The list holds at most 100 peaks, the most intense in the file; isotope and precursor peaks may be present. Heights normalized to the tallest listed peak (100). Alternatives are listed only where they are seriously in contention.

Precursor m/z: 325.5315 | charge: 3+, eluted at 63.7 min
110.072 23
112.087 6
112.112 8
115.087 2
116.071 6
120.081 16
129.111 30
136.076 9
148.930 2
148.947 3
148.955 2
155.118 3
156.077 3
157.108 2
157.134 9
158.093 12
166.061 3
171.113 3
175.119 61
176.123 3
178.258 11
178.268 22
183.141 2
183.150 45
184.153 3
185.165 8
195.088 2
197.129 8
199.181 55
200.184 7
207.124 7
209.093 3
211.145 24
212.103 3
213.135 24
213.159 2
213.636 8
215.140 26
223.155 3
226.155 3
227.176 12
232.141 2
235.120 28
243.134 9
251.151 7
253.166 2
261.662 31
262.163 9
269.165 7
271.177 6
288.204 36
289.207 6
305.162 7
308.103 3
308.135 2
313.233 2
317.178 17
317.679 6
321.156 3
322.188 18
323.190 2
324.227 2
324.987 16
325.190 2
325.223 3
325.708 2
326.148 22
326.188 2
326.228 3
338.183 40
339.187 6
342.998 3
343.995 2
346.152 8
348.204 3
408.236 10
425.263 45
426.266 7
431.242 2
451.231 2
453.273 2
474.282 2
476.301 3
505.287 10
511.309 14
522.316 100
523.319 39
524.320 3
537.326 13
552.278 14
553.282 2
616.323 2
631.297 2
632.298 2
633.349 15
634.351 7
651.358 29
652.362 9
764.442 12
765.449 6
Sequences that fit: {"PLIEPHIR": 0.99}
Elemental formula: C45H75N13O11
Error: +1.8 ppm
Share of listed intensity explained: 67%
Protein: Endonuclease/exonuclease/phosphatase family protein (RHE_CH03039, Q2K5T0)
Position in protein: 166-173
Observed mass: 973.573 Da
Peaks accounted for: y4 at 522.32 | y1 at 175.12 | LI-CO internal at 199.18 | y3 at 425.26 | a2 at 183.15 | y4 isotope at 523.32 | y2 at 288.20 | y4 2+ at 261.66 | y5 at 651.36 | PH internal at 235.12 | IE-CO internal at 215.14 | b2 at 211.15 | y3 2+ at 213.14 | imm. H at 110.07 | y5-H2O 2+ at 317.18 | y5-H2O at 633.35 | LI internal at 227.18 | y6 at 764.44 | y1-NH3 at 158.09 | y4-NH3 at 505.29 | y3-NH3 at 408.24 | y5 isotope at 652.36 | y4 2+ isotope at 262.16 | IE internal at 243.13 | y3 2+ isotope at 213.64 | PH-CO internal at 207.12 | y3 isotope at 426.27 | HI internal at 251.15 | LI-CO internal isotope at 200.18 | y5-H2O isotope at 634.35 | y2-NH3 at 271.18 | y2 isotope at 289.21 | imm. R-NH3 at 112.09 | y6 isotope at 765.45 | y5-H2O 2+ isotope at 317.68 | PHI internal at 348.20 | a2 isotope at 184.15 | y1 isotope at 176.12 | y4 2nd isotope at 524.32 | HI-CO internal at 223.16 | y1-H2O at 157.11 | b4 at 453.27

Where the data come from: Origin (species): Rhizobium etli CFN 42. The sample: strain: CFN42; material: free-living cells; setting: free-living culture; time: 6 h growth; medium: minimal medium with ammonium chloride and succinate. Protease for the digest: trypsin. Measured on LTQ (HCD).